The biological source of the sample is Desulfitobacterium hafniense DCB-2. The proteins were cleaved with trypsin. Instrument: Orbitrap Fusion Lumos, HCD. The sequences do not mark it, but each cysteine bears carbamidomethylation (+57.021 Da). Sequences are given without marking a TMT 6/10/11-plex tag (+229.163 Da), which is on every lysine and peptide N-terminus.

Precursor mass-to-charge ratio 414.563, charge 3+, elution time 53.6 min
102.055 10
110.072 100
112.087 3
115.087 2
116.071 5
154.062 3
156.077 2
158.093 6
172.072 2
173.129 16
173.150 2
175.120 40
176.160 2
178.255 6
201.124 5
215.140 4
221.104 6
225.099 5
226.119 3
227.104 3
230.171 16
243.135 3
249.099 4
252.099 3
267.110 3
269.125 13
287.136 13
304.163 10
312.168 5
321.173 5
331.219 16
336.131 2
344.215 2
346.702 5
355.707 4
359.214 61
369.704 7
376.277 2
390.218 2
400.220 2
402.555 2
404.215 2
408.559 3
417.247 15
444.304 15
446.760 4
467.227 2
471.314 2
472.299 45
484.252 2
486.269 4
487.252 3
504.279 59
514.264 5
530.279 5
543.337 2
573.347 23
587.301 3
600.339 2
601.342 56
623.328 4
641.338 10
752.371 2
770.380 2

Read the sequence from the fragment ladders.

The precursor is at m/z 414.563, its charge is 3+, and its neutral mass is 1240.667 Da.

From the C-terminus, the y series, with water plus one proton (19.018) as its origin:
y1 175.120: +156.102 = R
y2 304.163: +129.043 = E
y3 417.247: +113.084 = L/I
y4 504.279: +87.032 = S
y5 641.338: +137.059 = H
y6 770.380: +129.042 = E
The last y ion falls 471.29 short of MH+, which corresponds to maybe E + L/I, after taking off the terminal +229.16; order not shown

b series read N-terminus first; origin at a proton (1.007):
b1 359.214: +358.207 = E with the terminal +229.16
b2 472.299: +113.085 = L/I
b3 601.342: +129.043 = E

We match the spectrum to ELEHSIER, calculated mass 1240.661 Da. The ladders do not distinguish L from I.

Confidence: 99%
Labelled peaks: 102.06 (Imm-E), 110.07 (Imm-H), 112.09 (Imm-R-NH3), 158.09 (y(1)-NH3), 173.13 (int(SI-CO)), 175.12 (y(1)), 201.12 (int(SI)), 215.14 (int(LE-CO)), 225.10 (int(HS)), 230.17 (tag ion), 243.14 (int(LE)), 249.10 (int(EH-H2O)), 267.11 (int(EH)), 287.14 (y(2)-NH3), 304.16 (y(2)), 312.17 (y(5)-H2O²⁺), 321.17 (y(5)²⁺), 331.22 (a(1)), 359.21 (b(1)), 369.70 (b(4)²⁺), 400.22 (y(3)-NH3), 404.22 (b(5)-H2O²⁺), 408.56 (p-H2O³⁺), 417.25 (y(3)), 444.30 (a(2)), 467.23 (int(LEHS)), 472.30 (b(2)), 486.27 (y(4)-H2O), 487.25 (y(4)-NH3), 504.28 (y(4)), 573.35 (a(3)), 601.34 (b(3)), 623.33 (y(5)-H2O), 641.34 (y(5)), 752.37 (y(6)-H2O), 770.38 (y(6))